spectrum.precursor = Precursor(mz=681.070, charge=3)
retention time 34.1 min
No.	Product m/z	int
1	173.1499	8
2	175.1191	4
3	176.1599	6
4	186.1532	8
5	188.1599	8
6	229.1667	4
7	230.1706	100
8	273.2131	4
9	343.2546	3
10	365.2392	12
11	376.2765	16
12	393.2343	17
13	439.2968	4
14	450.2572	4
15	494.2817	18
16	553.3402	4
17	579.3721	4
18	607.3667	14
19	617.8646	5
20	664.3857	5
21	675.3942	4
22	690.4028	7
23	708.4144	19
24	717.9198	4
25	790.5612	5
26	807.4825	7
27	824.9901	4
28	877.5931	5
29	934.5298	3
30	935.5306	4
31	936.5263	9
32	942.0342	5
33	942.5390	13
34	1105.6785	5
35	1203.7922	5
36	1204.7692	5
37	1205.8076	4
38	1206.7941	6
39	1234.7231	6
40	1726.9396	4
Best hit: [+229.1629]-YTLTVENNSGK[+229.1629]K[+229.1629]
Reliability: very strong
Molecular formula: C82[13C]12H156N19[15N]3O27 | Bonds covered: 9 of 11 | Source protein: Titin (Ttn, A2ASS6) | Measured neutral mass: 2040.188 Da | Order not fixed by the main ion series: G10-K11
Peak labels: intact tag (230.1706), a1 (365.2392), y1 (376.2765), b1 (393.2343), y4++ (439.2968), b2 (494.2817), y6++ (553.3402), a3 (579.3721), b3 (607.3667), y7++ (617.8646), p-NH3+++ (675.3942), b4-H2O (690.4028), b4 (708.4144), y9++ (717.9198), y3 (790.5612), b5 (807.4825), y11++ (824.9901), y4 (877.5931), b6 (936.5263), y6 (1105.6785), y7 (1234.7231)

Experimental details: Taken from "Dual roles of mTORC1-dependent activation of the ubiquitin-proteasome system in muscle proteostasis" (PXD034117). Sampled organism(s): Mus musculus. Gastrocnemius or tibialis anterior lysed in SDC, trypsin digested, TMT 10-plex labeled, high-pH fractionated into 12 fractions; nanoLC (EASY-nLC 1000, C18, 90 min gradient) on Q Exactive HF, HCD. Sample details: material: skeletal muscle. The peptides come from proteins digested with trypsin. Spectrometer: Q Exactive HF.